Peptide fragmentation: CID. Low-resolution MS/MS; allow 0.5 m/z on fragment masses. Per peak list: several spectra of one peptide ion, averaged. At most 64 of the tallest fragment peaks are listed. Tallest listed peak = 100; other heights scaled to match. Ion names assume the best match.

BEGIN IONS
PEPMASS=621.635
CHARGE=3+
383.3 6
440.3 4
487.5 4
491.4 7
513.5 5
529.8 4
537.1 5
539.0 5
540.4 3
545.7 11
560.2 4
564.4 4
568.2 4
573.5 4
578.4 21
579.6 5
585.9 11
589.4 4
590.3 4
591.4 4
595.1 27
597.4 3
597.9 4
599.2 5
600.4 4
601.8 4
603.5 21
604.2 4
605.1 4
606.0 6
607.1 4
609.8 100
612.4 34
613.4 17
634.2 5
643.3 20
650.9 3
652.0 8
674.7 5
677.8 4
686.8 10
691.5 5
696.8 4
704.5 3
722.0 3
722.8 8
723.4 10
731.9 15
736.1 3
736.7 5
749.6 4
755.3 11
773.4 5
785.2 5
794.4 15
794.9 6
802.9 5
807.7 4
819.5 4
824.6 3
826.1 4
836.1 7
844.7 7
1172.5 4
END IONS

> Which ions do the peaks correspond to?
* 491.4 = y4
* 578.4 = y5 +S
* 691.5 = y6 +L
* 819.5 = y7 +Q
* 545.7 = y10++ +AEA
* 652.0 = y12++ +LV
* 731.9 = y13++ +C[+57.0215]
* 773.4 = b7
* 686.8 = b13++
* 383.3 = b4-H2O
* 755.3 = b7-H2O
* 643.3 = b12++ or y12-H2O++
* 794.4 = b15++ or y15-H2O++
* 579.6 = y5 isotope

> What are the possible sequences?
{"EEAAC[+57.0215]LVAEAQLSNTTR": "99%"}

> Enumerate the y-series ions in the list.
y4, y5, y6, y7, y10, y12 and y13.

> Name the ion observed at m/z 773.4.
Identity of m/z 773.4: b7 - the first 7 residues (EEAACLV), charge 1+.

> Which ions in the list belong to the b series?
b7 and b13.